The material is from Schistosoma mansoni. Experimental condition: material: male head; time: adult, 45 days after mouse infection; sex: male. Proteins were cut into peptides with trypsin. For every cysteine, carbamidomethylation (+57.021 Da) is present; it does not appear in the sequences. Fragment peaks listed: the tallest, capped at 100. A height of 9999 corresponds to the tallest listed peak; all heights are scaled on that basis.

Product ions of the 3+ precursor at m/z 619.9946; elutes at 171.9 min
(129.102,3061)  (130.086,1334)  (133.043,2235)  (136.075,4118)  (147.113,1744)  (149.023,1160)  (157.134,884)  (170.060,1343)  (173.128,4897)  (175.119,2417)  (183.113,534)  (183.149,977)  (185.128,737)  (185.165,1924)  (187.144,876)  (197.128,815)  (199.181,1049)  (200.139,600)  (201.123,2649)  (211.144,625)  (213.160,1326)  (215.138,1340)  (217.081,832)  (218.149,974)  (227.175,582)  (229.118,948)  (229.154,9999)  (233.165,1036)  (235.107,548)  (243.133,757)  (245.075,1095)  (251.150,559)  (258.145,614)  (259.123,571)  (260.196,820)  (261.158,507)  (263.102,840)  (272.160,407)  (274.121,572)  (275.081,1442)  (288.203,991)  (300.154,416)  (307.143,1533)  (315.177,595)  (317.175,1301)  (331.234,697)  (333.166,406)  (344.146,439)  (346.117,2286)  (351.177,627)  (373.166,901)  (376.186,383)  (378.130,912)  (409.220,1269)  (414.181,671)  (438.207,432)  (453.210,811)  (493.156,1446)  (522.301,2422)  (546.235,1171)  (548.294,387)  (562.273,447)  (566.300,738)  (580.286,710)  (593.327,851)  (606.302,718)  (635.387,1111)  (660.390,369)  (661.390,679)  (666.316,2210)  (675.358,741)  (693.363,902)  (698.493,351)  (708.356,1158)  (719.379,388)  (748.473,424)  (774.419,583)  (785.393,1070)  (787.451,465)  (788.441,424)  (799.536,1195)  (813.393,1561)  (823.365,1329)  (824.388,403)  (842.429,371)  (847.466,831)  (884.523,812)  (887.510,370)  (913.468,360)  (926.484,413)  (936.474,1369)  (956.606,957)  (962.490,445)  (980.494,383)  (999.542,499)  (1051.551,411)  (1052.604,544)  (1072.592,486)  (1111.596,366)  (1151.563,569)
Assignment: SALHIIIFDEIDAICK
Estimated confidence: highly likely
Mods: only the fixed ones
Elemental formula: C84H136N20O25S
Mass error: -4.7 ppm
Backbone bonds with an ion: 8 of 15
Protein: Vesicle-fusing ATPase (G4VMW9)
Location: 320-335
Order not shown by the fragments: S1-L3, F8-E10, I11-I14
Ion assignments: 147.11 y1, 307.14 y2, 719.38 y6, 272.16 b3, 409.22 b4, 522.30 b5, 635.39 b6, 748.47 b7, 129.10 y1-18, 130.09 y1-17, 785.39 y13-17^2, 675.36 b12-18^2, 133.04 Imm-C(cam)